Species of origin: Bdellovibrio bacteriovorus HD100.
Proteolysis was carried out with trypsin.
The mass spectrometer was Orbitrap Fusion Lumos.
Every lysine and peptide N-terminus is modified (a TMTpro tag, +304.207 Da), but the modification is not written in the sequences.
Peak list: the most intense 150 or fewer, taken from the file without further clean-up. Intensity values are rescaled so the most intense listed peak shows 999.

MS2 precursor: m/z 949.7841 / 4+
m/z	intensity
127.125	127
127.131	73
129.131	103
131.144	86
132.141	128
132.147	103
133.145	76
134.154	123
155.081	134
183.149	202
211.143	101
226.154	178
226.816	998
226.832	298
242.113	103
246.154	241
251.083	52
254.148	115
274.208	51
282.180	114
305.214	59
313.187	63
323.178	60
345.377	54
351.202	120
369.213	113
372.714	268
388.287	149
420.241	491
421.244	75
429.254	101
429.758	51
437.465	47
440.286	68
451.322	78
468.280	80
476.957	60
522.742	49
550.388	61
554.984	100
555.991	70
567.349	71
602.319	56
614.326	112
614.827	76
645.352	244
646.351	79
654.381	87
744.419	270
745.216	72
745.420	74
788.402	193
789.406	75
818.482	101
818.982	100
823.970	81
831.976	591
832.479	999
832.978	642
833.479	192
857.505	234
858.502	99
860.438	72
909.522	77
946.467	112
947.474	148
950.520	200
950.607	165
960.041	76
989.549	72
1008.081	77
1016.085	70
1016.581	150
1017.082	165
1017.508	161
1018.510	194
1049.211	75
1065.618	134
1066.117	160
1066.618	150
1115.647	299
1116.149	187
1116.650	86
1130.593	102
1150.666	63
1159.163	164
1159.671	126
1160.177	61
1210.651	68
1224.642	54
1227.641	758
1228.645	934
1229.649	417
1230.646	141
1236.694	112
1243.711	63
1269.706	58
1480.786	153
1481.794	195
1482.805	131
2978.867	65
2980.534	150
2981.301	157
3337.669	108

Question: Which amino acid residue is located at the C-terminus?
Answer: Arginine, symbol R.

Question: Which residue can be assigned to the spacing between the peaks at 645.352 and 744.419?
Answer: Subtraction gives 99.067, which matches the residue mass of valine (V) (99.068).

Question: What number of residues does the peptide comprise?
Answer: Length: 30 residues.

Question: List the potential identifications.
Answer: DPQVLMNQKPGTLVVSPGVPLASAWIQDAR
Chance of being right: 99%

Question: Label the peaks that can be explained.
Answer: 127.125 [tag reporter]; 127.131 [tag reporter]; 129.131 [tag reporter]; 131.144 [tag reporter]; 132.141 [tag reporter]; 132.147 [tag reporter]; 133.145 [tag reporter]; 134.154 [tag reporter]; 242.113 [int SPG]; 246.154 [y2]; 254.148 [int PGV]; 282.180 [int PLA]; 305.214 [tag ion]; 351.202 [int PGVP]; 369.213 [int PGTL]; 420.241 [b1]; 421.244 [b1 isotope]; 468.280 [int PGTLV]; 567.349 [int PGTLVV]; 602.319 [y5]; 614.326 [y11 2+]; 614.827 [y11 2+ isotope]; 645.352 [b3]; 646.351 [b3 isotope]; 744.419 [b4]; 745.420 [b4 isotope]; 788.402 [y6]; 789.406 [y6 isotope]; 831.976 [b9 2+]; 832.479 [b9 2+ isotope]; 832.978 [b9 2+ 2nd isotope]; 833.479 [b9 2+ 3rd isotope]; 857.505 [b5]; 858.502 [b5 isotope]; 946.467 [y8]; 1016.085 [b13 2+]; 1016.581 [b13 2+ isotope]; 1017.082 [b13 2+ 2nd isotope]; 1017.508 [y9]; 1018.510 [y9 isotope]; 1065.618 [b14 2+]; 1066.117 [b14 2+ isotope]; 1066.618 [b14 2+ 2nd isotope]; 1130.593 [y10]; 1227.641 [y11]; 1228.645 [y11 isotope]; 1229.649 [y11 2nd isotope]; 1230.646 [y11 3rd isotope]; 1480.786 [y14]; 1481.794 [y14 isotope]; 1482.805 [y14 2nd isotope]

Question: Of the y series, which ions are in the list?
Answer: y2, y5, y6, y8, y9, y10, y11 and y14.

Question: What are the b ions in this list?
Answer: b1, b3, b4, b5, b9, b13 and b14.